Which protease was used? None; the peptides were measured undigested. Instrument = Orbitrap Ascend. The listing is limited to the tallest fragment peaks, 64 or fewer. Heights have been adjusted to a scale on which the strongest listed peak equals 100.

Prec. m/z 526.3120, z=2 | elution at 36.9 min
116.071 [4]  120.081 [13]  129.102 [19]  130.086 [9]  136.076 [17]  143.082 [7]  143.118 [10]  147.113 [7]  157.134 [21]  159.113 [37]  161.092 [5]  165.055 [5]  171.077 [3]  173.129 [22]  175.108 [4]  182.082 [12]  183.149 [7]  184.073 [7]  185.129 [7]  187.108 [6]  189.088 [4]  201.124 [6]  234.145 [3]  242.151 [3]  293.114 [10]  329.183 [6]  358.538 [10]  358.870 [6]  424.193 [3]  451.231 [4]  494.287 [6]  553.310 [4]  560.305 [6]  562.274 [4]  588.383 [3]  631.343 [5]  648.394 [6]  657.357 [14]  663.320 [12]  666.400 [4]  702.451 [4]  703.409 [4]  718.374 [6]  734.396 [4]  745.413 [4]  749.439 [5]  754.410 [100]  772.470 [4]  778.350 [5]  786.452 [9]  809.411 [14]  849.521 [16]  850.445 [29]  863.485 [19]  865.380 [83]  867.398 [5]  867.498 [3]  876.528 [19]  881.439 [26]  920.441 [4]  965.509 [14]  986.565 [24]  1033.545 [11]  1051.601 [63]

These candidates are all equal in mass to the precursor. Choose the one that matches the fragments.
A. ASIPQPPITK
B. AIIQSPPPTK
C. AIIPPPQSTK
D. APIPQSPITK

C
Matched b and y fragment ions: 1 for A, 4 for B, 7 for C and 1 for D.

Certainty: 0.99
Annotated peaks: 129.102 is y1-H2O, 130.086 is y1-NH3, 147.113 is y1, 157.134 is a2, 185.129 is b2, 329.183 is y6(2+), 560.305 is y5, 657.357 is y6, 754.410 is y7, 786.452 is b8-H2O, 867.498 is y8